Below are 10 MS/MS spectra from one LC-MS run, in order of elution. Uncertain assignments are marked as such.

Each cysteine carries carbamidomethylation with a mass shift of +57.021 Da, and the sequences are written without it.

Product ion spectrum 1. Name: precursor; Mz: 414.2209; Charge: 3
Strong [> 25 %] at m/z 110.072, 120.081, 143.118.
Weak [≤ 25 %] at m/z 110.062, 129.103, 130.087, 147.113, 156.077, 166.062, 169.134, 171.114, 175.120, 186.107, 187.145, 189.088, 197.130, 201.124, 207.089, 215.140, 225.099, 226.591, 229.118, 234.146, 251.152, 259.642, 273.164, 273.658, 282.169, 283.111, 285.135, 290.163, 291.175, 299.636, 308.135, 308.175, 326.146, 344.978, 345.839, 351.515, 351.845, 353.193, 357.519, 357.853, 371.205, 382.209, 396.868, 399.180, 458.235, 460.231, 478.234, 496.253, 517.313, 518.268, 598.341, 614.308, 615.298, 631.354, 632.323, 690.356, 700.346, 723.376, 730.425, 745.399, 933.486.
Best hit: GLHSTLNFHSK (confidence 0.99)
PTMs: none | Precursor error: +3.9 ppm | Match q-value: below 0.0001 | Observed mass: 1239.641 Da | Stretches of unproven order: G1-L2, S4-T5
Fragment ions:
110.072 H immonium
120.081 F immonium
143.118 a2
129.103 y1-H2O
225.099 internal-HS
632.323 y5
371.205 y3
234.146 y2
308.175 b3
285.135 internal-FH
518.268 y4
290.163 b3-H2O
478.234 b5-H2O
357.853 y9³⁺+i
147.113 y1
357.519 y9³⁺
615.298 y5-NH3
186.107 y3²⁺
130.087 y1-NH3
259.642 y4²⁺
496.253 b5
353.193 y3-H2O
745.399 y6
197.130 internal-TL-H2O
326.146 internal-HST
399.180 internal-NFH
207.089 internal-HS-H2O
614.308 y5-H2O
187.145 internal-TL-CO
458.235 y8-H2O²⁺
171.114 b2
189.088 internal-ST
723.376 b7
308.135 internal-HST-H2O
251.152 internal-LH
215.140 internal-TL
933.486 y8

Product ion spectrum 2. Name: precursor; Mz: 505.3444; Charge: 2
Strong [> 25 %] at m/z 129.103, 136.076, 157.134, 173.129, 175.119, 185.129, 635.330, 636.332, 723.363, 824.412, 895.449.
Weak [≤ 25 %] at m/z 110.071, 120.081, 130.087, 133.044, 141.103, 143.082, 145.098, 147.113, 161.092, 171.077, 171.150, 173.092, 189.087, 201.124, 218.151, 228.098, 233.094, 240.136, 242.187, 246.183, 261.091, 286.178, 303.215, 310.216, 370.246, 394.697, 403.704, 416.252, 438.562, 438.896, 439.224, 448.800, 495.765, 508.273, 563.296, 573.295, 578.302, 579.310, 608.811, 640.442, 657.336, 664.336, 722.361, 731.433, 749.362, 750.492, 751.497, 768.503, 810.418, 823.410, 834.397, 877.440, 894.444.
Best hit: LKQPIVIAK (confidence 0.90)
PTMs: none | Precursor error: +4.6 ppm | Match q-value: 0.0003 | Observed mass: 1008.674 Da | Stretches of unproven order: P4-I7
Fragment ions:
129.103 y1-H2O
640.442 y6
147.113 y1
242.187 b2
370.246 b3
130.087 y1-NH3
768.503 y7
218.151 y2
201.124 y2-NH3
448.800 y8²⁺
Probably co-isolated: LATSGANFAR, charge 2, m/z 504.27; its peaks: y1 175.119, b2 185.129, b3 286.178, y6 635.330, y7 722.361, y8 823.410, y9 894.444

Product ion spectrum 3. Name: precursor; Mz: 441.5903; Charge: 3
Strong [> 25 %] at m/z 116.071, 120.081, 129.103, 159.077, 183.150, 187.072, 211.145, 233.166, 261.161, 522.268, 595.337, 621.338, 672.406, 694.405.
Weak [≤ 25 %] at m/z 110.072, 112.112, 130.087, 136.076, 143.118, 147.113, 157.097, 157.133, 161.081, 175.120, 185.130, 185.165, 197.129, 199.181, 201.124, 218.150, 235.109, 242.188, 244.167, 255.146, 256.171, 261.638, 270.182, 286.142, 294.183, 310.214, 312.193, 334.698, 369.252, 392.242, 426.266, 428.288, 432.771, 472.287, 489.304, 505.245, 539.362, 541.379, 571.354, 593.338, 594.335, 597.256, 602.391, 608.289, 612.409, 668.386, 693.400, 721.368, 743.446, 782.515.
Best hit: KGFGSMLLTAVAK (confidence 0.90)
PTMs: none | Precursor error: +4.7 ppm | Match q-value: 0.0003 | Observed mass: 1321.749 Da | Stretches of unproven order: K1-M6, T9-V11
Fragment ions:
129.103 y1-H2O
120.081 F immonium
147.113 y1
489.304 y5
608.289 b6
201.124 y2-NH3
130.087 y1-NH3
602.391 y6
218.150 y2
721.368 b7
Probably co-isolated: VGLALALKP, charge 2, m/z 441.30; its peaks: y1 116.071, b2 157.097, y2 244.167, b3 270.182, y4 428.288, y6 612.409, y8 782.515

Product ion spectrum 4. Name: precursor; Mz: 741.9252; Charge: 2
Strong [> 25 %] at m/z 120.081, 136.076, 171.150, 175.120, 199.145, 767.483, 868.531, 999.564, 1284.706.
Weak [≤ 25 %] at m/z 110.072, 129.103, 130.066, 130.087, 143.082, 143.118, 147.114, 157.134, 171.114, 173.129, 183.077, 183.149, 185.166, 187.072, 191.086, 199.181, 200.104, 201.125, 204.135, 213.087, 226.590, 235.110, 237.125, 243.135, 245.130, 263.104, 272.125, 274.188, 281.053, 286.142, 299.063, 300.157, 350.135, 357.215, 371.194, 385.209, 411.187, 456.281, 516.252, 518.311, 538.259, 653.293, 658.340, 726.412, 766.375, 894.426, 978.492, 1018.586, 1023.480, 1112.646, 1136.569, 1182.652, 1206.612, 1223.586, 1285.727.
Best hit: VVGDLMTPSPLVVR (confidence 0.99)
PTMs: none | Precursor error: +5.6 ppm | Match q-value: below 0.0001 | Observed mass: 1481.836 Da | Stretches of unproven order: G3-D4, P8-V12
Fragment ions:
767.483 y7
868.531 y8
171.150 a2
999.564 y9
175.120 y1
1284.706 y12
199.145 b2
1112.646 y10
371.194 b4
385.209 internal-VGDL
286.142 internal-GDL
272.125 internal-VGD
274.188 y2

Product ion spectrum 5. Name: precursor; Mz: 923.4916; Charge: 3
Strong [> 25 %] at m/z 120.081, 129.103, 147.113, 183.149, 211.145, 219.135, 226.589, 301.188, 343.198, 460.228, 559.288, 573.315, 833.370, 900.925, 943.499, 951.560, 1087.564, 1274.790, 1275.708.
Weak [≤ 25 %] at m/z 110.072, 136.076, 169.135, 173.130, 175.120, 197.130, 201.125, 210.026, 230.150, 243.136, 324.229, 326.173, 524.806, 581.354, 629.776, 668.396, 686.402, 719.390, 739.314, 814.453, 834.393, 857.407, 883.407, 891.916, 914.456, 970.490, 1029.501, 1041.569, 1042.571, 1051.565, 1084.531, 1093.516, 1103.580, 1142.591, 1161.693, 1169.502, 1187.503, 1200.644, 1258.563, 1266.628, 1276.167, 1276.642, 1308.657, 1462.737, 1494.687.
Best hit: TKPLDIPSVPILPMDTSRDEVSSALS (confidence 0.90)
PTMs: none | Precursor error: +7.8 ppm | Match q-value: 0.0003 | Observed mass: 2767.453 Da | Stretches of unproven order: T1-K2, P3-I6, P7-V9, P13-E20, V21-A24, L25-S26
Fragment ions:
951.560 b9
219.135 y2
900.925 y17-NH3²⁺
1274.790 b12
201.125 y2-H2O
1494.687 y14
1161.693 b11
668.396 b6
739.314 y14-NH3²⁺
1103.580 b20²⁺
524.806 b10²⁺
230.150 b2
581.354 b11²⁺

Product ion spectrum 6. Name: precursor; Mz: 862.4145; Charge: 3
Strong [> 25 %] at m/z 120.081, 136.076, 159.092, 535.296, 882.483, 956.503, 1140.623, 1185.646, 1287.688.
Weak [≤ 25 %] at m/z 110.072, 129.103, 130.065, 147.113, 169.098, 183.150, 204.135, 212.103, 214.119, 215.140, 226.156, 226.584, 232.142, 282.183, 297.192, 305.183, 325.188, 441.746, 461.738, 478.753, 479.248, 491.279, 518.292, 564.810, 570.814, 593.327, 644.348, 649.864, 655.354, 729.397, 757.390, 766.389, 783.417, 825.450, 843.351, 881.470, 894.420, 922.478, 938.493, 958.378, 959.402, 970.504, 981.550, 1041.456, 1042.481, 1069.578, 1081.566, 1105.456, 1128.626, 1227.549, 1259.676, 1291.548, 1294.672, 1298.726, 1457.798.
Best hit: VNPKPDVGYPGGLWFDFM[Oxidation]MWGR (confidence 0.50) / VNPKPDVGYPGGLWFDFMM[Oxidation]WGR (confidence 0.40)
Observed mass: 2584.222 Da
Fragment ions, assuming the first:
120.081 F immonium
159.092 W immonium
136.076 Y immonium
1105.456 y8
212.103 internal-PGG
958.378 y7
1041.456 y8-CH4SO
970.504 b9
1291.548 y9
843.351 y6
1227.549 y9-CH4SO
214.119 b2
325.188 internal-PGGL
1294.672 b13
232.142 y2
Probably co-isolated: ELANGRLAMLAFLGFVVQHNVTGK, charge 3, m/z 862.48; its peaks: y1 147.113, y2 204.135, y3 305.183, y5 518.292, y6 655.354, y8 882.483, b9 956.503, y9 981.550, b10 1069.578, b11 1140.623, b12 1287.688, y12 1298.726, b14 1457.798

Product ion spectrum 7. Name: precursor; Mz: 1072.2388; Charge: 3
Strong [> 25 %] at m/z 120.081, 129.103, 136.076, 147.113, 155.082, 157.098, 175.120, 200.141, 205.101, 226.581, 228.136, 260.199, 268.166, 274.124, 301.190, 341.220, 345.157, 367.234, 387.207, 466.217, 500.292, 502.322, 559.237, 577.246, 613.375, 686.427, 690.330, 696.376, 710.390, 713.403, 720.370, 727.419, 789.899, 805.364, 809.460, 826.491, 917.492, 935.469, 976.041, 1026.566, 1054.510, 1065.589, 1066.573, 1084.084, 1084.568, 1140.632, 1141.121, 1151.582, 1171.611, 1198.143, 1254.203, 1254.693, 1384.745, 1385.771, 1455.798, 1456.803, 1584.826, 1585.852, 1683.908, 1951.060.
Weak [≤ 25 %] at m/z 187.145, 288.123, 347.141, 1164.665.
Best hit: TMGGFTINIIDTPGLVEAGYVNHQALELIK (confidence 0.99)
PTMs: none | Precursor error: +6.3 ppm | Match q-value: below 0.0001 | Observed mass: 3213.695 Da | Stretches of unproven order: T1-G4, F5-I7, N8-I9, P13-L15, G19-Y20, N22-L26
Fragment ions:
976.041 y18²⁺
120.081 F immonium
1026.566 y19²⁺
1384.745 y12
205.101 a2
1084.084 y20²⁺
147.113 y1
1140.632 y21²⁺
1584.826 y14
129.103 y1-H2O
1456.803 y13+i
341.220 internal-INI
1951.060 y18
1455.798 y13
136.076 Y immonium
690.330 b7-H2O
577.246 b6-H2O
935.469 b9
1065.589 y9
502.322 y4
1683.908 y15
1066.573 parent-NH3³⁺
805.364 b8-NH3
367.234 internal-PGLV
260.199 y2
268.166 internal-PGL
1254.203 y23²⁺
347.141 b4
187.145 y3²⁺
1164.665 y10

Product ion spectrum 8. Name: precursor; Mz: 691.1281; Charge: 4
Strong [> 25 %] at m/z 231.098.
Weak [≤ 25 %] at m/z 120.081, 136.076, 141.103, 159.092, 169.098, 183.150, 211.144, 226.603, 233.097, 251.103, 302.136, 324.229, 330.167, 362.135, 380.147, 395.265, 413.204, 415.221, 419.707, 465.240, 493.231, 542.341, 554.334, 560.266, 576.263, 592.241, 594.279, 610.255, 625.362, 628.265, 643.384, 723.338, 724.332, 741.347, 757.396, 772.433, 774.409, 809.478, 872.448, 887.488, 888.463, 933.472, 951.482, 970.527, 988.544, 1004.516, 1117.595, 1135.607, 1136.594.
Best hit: IPSLDILGPITESISSHLGTNPSGLSR (confidence 0.60)
Observed mass: 2760.483 Da
Fragment ions:
183.150 a2
211.144 b2
809.478 b8
888.463 y9

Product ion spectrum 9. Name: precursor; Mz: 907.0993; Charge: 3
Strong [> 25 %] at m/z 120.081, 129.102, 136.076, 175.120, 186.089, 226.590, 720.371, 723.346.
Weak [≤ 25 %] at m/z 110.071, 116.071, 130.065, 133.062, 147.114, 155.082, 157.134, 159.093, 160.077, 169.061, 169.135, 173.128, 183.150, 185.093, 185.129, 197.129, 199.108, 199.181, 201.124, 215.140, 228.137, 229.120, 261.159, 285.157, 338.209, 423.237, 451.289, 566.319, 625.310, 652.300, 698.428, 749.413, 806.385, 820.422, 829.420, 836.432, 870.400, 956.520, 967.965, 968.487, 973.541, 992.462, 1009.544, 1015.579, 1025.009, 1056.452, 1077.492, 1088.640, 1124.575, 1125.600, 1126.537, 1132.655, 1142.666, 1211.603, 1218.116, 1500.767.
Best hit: [Gln->pyro-Glu]-QILIDAVVHAVNEDYGEM[Oxidation]ANDFTR (confidence 0.90)
PTMs: cyclisation to pyroglutamate on the N-terminus and oxidation on M18 | Precursor error: +6.1 ppm | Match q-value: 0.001 | Observed mass: 2718.276 Da | Stretches of unproven order: Q1-L3, A6-V11, N12-D14, G16-M18, N20-D21, F22-T23
Fragment ions:
120.081 F immonium
136.076 Y immonium
175.120 y1
723.346 y6
110.071 H immonium
338.209 b3
1056.452 y9
806.385 y7-CH4SO
1142.666 b11
1500.767 b14
423.237 y3
652.300 y5
285.157 internal-AVN
451.289 b4
197.129 a2
1077.492 y19²⁺
566.319 b5

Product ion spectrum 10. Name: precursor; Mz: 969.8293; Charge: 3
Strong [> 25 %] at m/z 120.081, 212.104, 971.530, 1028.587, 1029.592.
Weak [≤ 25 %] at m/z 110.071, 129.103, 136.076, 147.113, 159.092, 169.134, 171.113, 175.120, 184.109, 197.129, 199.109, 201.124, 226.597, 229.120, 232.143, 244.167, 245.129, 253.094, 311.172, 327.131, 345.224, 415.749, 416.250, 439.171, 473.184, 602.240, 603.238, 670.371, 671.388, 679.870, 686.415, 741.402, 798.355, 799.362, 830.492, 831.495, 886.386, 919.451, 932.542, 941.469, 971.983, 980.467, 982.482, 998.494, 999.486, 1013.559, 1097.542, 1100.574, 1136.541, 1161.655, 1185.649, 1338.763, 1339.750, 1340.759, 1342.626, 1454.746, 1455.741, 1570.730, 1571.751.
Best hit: DHWYPVSLVEDLDPNVPTPFQLLGR (confidence 0.90)
PTMs: none | Precursor error: +2.0 ppm | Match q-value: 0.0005 | Observed mass: 2906.466 Da | Stretches of unproven order: D1-H2, P5-V6, S7-V9, E10-D13, P14-V16, P17-T18, P19-L22
Fragment ions:
1028.587 y9
120.081 F immonium
311.172 internal-PNV
439.171 b3
253.094 b2
136.076 Y immonium
159.092 W immonium
602.240 b4
232.143 y2
830.492 y7
110.071 H immonium
415.749 y7²⁺
1097.542 b9
1338.763 y12
345.224 y3
980.467 b8-H2O
175.120 y1
798.355 b6
327.131 internal-DPN

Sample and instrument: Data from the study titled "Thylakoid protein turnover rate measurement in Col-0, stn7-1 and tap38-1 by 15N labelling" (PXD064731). Sample from Arabidopsis thaliana. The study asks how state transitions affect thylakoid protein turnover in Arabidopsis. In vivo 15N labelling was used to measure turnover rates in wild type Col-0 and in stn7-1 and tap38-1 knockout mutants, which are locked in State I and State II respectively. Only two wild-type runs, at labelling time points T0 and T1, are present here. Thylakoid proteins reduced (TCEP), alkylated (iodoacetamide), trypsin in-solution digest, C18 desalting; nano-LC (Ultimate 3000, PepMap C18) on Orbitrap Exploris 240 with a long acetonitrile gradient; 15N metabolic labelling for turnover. Conditions of this sample: strain: Col-0; genotype: wild type; treatment: 15N metabolic labelling. Peptides were generated by digestion with trypsin. Instrument: Orbitrap Exploris 240, HCD.